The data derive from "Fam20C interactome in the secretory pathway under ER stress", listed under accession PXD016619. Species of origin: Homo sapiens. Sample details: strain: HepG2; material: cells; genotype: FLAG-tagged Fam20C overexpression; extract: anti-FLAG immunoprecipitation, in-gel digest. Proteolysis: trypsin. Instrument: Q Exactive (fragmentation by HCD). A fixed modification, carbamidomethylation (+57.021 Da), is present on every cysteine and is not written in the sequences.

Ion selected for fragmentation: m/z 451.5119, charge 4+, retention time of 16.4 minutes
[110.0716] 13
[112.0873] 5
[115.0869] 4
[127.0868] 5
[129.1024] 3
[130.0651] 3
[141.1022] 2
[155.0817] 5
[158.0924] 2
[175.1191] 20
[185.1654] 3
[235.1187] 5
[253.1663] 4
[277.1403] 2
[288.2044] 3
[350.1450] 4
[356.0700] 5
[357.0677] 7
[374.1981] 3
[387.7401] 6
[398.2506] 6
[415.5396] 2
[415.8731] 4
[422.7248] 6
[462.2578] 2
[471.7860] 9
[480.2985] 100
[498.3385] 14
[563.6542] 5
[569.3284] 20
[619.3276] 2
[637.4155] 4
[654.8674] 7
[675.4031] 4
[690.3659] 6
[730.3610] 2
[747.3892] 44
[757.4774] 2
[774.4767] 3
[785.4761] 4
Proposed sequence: PGALRPHDPAHRPLLR (90%)
Molecular formula: C80H131N29O19; Calculated monoisotopic mass: 1802.0176 Da; Mass error: +0.5 ppm; Species: Homo sapiens; Order not shown by the fragments: A3-R5, P6-D8, P9-R12, P13-L14
Marked peaks: 110.0716 [immonium H] | 112.0873 [immonium R-NH3] | 127.0868 [a2] | 155.0817 [b2] | 158.0924 [y1-NH3] | 175.1191 [y1] | 235.1187 [int. PH] | 288.2044 [y2] | 350.1450 [int. PHD] | 387.7401 [y6-NH3^2] | 398.2506 [int. GALR] | 422.7248 [b8^2] | 462.2578 [int. PAHR] | 471.7860 [y8-NH3^2] | 480.2985 [y8^2] | 498.3385 [y4] | 569.3284 [y15^3] | 637.4155 [y5-NH3] | 654.8674 [y11^2] | 774.4767 [y6-NH3]